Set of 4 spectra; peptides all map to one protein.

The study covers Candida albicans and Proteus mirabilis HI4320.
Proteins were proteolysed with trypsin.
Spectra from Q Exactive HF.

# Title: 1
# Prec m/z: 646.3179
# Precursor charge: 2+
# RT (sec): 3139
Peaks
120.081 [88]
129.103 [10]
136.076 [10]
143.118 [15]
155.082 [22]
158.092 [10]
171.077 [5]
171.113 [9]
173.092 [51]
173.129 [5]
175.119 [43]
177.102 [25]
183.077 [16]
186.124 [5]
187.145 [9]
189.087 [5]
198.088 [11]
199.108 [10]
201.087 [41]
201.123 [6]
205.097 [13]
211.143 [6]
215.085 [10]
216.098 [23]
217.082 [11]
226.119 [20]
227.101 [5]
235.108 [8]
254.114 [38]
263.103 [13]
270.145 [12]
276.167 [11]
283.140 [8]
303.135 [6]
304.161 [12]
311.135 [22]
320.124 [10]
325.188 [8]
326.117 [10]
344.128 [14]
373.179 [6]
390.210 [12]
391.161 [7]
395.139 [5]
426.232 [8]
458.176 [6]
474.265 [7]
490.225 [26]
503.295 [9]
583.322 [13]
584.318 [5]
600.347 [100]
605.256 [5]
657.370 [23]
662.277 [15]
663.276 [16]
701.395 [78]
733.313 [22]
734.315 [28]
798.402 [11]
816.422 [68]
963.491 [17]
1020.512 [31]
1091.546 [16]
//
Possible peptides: {"EAAGFDTPLNTR": 0.99}
Identified fragments: 120.081 is imm. F, 158.092 is y1-NH3+, 171.113 is int. TP-CO, 173.092 is a2+, 175.119 is y1+, 177.102 is int. GF-CO, 183.077 is b2-H2O+, 189.087 is int. DT-CO, 198.088 is int. NT-H2O, 199.108 is int. TP, 201.087 is b2+, 205.097 is int. GF, 211.143 is int. PL, 216.098 is int. NT, 217.082 is int. DT, 235.108 is int. FD-CO, 254.114 is b3-H2O+, 263.103 is int. FD, 276.167 is y2+, 311.135 is b4-H2O+, 320.124 is int. GFD, 325.188 is int. PLN, 373.179 is y3-NH3+, 390.210 is y3+, 391.161 is int. AGFD, 426.232 is int. TPLN, 503.295 is y4+, 583.322 is y5-NH3+, 600.347 is y5+, 701.395 is y6+, 816.422 is y7+, 963.491 is y8+, 1020.512 is y9+, 1091.546 is y10+

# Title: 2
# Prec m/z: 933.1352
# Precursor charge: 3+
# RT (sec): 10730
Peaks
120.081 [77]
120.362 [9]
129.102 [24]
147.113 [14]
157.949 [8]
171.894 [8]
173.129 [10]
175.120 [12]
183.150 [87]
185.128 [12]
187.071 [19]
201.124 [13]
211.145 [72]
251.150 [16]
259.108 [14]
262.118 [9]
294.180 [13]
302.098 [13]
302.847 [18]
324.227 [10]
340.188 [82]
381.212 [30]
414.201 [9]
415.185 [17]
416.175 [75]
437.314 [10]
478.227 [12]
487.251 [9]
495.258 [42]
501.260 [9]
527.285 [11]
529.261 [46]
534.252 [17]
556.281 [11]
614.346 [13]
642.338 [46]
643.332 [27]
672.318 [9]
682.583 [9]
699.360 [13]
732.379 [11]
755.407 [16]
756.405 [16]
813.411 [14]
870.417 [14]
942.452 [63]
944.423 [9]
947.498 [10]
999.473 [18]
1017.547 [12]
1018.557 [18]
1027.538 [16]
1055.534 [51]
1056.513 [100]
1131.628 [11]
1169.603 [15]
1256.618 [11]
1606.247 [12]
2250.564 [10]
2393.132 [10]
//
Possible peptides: {"FMHLLGGGELPLEFSIGEDLFNSFK": 0.99}
Identified fragments: 120.081 is imm. F, 129.102 is y1-H2O+, 147.113 is y1+, 173.129 is int. SI-CO, 183.150 is int. LP-CO, 187.071 is int. GE, 201.124 is int. SI, 211.145 is int. LP, 251.150 is int. HL, 262.118 is int. FN, 294.180 is y2+, 302.098 is int. GED, 324.227 is int. LPL, 340.188 is int. ELP, 381.212 is y3+, 415.185 is int. IGED, 416.175 is b3+, 478.227 is y4-NH3+, 495.258 is y4+, 529.261 is b4+, 614.346 is a5+, 642.338 is b5+, 699.360 is b6+, 755.407 is y6+, 813.411 is b8+, 942.452 is b9+, 999.473 is y8+, 1027.538 is a10+, 1055.534 is b10+, 1056.513 is y9+, 1169.603 is y10+, 1256.618 is y11+

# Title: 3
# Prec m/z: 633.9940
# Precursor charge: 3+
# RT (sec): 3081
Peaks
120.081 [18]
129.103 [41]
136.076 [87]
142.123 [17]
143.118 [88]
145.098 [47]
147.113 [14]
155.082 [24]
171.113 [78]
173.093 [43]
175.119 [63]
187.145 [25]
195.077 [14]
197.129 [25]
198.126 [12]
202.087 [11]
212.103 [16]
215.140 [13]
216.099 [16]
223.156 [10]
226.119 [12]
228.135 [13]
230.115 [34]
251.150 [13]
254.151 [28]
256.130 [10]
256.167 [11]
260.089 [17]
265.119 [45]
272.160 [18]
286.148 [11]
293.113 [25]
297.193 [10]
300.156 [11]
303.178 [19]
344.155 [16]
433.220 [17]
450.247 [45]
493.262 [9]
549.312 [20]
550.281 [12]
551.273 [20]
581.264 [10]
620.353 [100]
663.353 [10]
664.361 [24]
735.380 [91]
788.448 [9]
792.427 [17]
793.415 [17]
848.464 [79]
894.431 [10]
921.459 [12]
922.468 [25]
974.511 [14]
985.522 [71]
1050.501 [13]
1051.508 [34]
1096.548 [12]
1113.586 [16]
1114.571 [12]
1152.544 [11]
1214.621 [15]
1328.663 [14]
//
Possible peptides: {"VATATQNTQHLDAVFQR": 0.99}
Identified fragments: 120.081 is imm. F, 143.118 is a2+, 145.098 is int. AT-CO, 155.082 is int. AT-H2O, 171.113 is b2+, 173.093 is int. AT, 175.119 is y1+, 212.103 is int. TQ-H2O, 216.099 is int. NT, 223.156 is int. HL-CO, 230.115 is int. TQ, 251.150 is int. HL, 254.151 is b3-H2O+, 272.160 is b3+, 286.148 is y2-NH3+, 300.156 is int. LDA, 303.178 is y2+, 344.155 is int. TQN, 433.220 is y3-NH3+, 450.247 is y3+, 493.262 is y8++, 549.312 is y4+, 620.353 is y5+, 735.380 is y6+, 848.464 is y7+, 985.522 is y8+, 1096.548 is y9-NH3+, 1113.586 is y9+, 1214.621 is y10+, 1328.663 is y11+

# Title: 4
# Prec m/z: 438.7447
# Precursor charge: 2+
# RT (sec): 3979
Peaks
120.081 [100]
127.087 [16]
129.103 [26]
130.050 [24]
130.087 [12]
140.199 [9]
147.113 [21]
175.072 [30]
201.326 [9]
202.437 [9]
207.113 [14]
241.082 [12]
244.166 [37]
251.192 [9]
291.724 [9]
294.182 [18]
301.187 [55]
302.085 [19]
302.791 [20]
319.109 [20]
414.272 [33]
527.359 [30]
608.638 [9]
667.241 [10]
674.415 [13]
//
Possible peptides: {"DSFLLGPK": 0.99}
Identified fragments: 120.081 is imm. F, 129.103 is y1-H2O+, 130.087 is y1-NH3+, 147.113 is y1+, 175.072 is a2+, 244.166 is y2+, 301.187 is y3+, 414.272 is y4+, 527.359 is y5+

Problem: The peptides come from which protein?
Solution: Amino acid deaminase (aad, B4EZ74, Proteus mirabilis).

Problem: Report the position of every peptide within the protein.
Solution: EAAGFDTPLNTR (160-171), DSFLLGPK (324-331), FMHLLGGGELPLEFSIGEDLFNSFK (332-356), VATATQNTQHLDAVFQR (374-390).

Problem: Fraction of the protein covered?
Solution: 13% of the sequence (62 out of 473 residues).